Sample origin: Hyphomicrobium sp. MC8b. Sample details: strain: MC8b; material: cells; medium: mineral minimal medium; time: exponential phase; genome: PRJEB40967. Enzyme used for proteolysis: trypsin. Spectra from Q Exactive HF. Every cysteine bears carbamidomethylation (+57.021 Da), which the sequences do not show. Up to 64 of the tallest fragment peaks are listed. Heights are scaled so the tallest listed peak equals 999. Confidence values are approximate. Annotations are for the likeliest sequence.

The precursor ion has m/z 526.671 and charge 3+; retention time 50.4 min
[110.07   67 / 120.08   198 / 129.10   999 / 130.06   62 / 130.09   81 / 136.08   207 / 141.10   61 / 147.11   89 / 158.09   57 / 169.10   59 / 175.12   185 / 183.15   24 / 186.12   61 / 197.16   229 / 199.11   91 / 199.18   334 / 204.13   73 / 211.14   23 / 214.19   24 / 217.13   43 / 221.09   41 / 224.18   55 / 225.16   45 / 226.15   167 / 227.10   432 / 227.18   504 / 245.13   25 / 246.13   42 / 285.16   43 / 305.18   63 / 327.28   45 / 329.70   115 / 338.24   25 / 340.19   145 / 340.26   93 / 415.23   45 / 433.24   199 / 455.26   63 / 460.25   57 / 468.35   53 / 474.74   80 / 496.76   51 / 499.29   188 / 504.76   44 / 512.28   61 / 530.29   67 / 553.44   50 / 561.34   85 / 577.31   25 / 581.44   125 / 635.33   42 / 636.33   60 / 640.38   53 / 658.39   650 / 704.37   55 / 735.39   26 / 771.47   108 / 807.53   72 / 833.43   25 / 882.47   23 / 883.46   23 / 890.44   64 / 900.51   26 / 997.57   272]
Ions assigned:
  129.10 y1-H2O
  130.09 y1-NH3
  147.11 y1
  186.12 y2-H2O
  204.13 y2
  214.19 a2
  224.18 b2-H2O
  225.16 b2-NH3
  305.18 y3
  327.28 a3
  329.70 y7^2
  338.24 b3-NH3
  340.19 internal-LPE
  340.26 internal-ILL
  415.23 y5-H2O
  433.24 y5
  455.26 internal-PKGAT
  468.35 b4
  499.29 y10^2
  512.28 internal-PKGATG
  553.44 a5
  561.34 y6
  581.44 b5
  640.38 y7-H2O
  658.39 y7
  771.47 y8
  807.53 b7
  900.51 y9
  997.57 y10
Top candidate: KILLLPEIPKGATGK (confident)
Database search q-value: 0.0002 | Protein match: Acyl-CoA synthetase (AMP-forming)/AMP-acid ligase II (SAMN04488557_3637, A0A1I7NUF7) | Position in protein: 480-494 | Neutral mass: 1576.991 Da | Stretches of unproven order: K1-L4, G11-A12